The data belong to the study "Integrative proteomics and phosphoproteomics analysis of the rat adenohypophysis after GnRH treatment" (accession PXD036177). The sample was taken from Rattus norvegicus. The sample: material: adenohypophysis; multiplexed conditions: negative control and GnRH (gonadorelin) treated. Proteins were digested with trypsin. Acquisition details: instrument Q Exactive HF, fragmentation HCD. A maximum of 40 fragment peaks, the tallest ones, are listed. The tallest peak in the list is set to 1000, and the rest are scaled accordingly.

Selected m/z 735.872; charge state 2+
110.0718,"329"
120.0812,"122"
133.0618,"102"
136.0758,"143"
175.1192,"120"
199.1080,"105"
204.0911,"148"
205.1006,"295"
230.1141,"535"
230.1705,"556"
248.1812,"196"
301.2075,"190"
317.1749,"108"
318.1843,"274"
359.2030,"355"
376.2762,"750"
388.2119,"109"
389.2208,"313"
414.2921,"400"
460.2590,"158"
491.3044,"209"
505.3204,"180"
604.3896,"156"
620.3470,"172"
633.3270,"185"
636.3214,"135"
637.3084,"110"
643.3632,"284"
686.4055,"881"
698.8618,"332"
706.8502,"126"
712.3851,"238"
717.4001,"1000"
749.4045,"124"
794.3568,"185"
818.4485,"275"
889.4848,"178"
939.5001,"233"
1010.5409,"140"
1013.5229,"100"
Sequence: (+229.16)-YQDLYTVEPN (fair, 65%); anything else (speculative, 35%)
Measured neutral mass: 1469.729 Da
Marked peaks: 133.06 y1, 230.11 y2, 636.32 b3, 749.40 b4, 1013.52 b6, 136.08 Imm-Y, 230.17 tag ion